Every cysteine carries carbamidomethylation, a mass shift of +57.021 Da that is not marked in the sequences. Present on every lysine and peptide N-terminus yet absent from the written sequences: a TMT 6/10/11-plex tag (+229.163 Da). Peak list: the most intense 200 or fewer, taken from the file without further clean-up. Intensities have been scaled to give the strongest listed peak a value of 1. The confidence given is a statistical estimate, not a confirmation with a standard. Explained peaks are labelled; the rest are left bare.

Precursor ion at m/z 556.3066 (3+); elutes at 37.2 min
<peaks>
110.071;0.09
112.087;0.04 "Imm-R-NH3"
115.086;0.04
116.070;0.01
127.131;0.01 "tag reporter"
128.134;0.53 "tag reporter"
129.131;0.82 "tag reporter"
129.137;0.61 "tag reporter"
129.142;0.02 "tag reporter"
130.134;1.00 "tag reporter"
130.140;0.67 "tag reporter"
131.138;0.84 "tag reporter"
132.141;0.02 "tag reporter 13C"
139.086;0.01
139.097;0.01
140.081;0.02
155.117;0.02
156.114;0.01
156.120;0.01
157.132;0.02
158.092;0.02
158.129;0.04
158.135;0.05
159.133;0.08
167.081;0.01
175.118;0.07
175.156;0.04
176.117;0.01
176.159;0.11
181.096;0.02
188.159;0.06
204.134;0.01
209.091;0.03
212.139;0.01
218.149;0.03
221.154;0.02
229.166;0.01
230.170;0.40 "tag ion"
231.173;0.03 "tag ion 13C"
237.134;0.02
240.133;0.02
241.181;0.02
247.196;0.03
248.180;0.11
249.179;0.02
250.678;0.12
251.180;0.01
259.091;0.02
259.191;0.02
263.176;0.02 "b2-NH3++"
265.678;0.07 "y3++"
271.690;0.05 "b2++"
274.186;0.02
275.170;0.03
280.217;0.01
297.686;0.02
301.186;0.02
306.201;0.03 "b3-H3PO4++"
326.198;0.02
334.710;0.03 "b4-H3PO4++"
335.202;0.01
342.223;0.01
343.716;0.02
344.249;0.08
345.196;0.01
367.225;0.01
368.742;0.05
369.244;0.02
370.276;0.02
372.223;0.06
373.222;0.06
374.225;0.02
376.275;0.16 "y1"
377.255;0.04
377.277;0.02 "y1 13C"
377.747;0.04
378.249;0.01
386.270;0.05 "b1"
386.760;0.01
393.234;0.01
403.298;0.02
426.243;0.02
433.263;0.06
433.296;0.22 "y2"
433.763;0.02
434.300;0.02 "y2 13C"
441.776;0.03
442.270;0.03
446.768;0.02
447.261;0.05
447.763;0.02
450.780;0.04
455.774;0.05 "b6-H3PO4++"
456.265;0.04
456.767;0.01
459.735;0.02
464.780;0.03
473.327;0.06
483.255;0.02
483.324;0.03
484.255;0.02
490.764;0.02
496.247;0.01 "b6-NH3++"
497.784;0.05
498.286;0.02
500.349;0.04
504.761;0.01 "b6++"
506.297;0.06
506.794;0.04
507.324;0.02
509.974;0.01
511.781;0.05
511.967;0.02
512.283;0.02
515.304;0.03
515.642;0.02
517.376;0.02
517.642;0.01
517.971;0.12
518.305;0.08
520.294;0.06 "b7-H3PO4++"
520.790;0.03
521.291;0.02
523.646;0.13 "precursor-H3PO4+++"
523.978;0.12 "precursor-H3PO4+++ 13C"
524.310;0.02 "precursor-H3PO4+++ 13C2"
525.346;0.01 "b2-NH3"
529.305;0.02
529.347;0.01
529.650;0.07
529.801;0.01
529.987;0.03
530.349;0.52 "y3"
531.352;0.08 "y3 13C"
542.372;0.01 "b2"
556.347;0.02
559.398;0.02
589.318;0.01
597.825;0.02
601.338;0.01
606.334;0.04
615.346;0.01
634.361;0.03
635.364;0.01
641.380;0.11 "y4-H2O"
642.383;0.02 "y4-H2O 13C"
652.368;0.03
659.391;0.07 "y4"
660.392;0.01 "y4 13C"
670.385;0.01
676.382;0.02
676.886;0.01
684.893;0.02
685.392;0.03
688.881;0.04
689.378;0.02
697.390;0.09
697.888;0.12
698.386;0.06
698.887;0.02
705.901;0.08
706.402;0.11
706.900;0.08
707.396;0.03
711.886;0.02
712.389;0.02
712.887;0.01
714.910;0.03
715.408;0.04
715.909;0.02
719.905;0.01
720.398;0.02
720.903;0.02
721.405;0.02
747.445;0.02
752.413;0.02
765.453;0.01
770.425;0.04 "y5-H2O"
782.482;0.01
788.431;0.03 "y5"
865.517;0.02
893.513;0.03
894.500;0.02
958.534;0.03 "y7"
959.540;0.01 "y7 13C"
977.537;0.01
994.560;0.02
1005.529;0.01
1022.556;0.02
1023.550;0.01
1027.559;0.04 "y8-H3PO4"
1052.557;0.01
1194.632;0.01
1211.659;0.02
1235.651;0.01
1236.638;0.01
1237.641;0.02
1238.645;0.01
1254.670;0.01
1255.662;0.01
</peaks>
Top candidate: RRS[+79.9663]GLEEPGK
Match confidence: very high, 99%
Elemental formula: C62[13C]8H122N19[15N]2O23P; Calculated monoisotopic mass: 1665.8969 Da; Mass error: +0.6 ppm; Cleavages seen: 8 of 9; Protein: Liprin-alpha-3 (PPFIA3, O75145); Location: 205-214; Protein's organism: Homo sapiens

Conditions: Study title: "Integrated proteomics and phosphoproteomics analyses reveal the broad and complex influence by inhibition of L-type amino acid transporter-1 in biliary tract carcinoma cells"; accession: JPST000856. Sample source (organism): Homo sapiens. Proteins were cut into peptides with trypsin. MS/MS acquired on Q Exactive.